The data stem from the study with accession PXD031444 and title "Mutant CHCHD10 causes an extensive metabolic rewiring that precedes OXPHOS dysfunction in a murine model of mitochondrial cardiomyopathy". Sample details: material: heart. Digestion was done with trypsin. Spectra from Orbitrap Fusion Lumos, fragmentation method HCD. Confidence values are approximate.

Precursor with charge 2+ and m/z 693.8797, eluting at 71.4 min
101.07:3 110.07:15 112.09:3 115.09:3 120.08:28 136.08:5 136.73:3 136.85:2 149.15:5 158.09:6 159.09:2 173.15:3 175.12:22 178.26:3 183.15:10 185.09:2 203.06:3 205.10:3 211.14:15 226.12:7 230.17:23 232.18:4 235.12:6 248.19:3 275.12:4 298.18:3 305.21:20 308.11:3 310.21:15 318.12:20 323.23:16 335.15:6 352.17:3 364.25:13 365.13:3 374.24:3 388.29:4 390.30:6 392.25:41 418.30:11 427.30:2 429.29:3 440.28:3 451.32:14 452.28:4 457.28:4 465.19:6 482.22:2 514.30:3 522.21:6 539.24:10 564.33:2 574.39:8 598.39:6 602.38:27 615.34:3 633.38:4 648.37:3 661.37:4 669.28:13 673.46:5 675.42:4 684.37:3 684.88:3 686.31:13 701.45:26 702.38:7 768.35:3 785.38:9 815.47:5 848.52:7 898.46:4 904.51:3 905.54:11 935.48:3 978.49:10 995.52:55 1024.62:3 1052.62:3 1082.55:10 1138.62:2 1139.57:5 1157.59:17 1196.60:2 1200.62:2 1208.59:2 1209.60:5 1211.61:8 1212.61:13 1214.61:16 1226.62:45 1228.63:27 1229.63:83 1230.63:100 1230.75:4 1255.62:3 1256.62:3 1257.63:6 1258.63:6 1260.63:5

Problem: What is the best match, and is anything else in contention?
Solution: {"(tmtpro)-SPLVFGFC(cam)R": "99%"}

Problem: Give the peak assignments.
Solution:
* 112.09 = R-NH3 immonium
* 120.08 = F immonium
* 158.09 = y1-NH3
* 175.12 = y1
* 305.21 = whole tag
* 310.21 = int PLV
* 318.12 = y2-NH3
* 335.15 = y2
* 352.17 = int FGF
* 364.25 = a1
* 365.13 = int GFC(cam)
* 392.25 = b1
* 457.28 = int PLVF
* 465.19 = y3-NH3
* 482.22 = y3
* 514.30 = int PLVFG
* 522.21 = y4-NH3
* 539.24 = y4
* 574.39 = a3
* 602.38 = b3
* 661.37 = int PLVFGF
* 669.28 = y5-NH3
* 673.46 = a4
* 684.88 = precursor-H2O^2
* 686.31 = y5
* 701.45 = b4
* 768.35 = y6-NH3
* 785.38 = y6
* 848.52 = b5
* 898.46 = y7
* 905.54 = b6
* 978.49 = y8-NH3
* 995.52 = y8
* 1024.62 = a7
* 1052.62 = b7

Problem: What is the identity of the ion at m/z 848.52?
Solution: Assignment for m/z 848.52: b5, i.e. the first 5 residues (SPLVF), charge 1+.

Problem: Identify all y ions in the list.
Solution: y1, y2, y3, y4, y5, y6, y7 and y8.

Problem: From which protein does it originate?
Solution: Histidine-rich glycoprotein (Hrg, Q9ESB3), residues 209 to 217.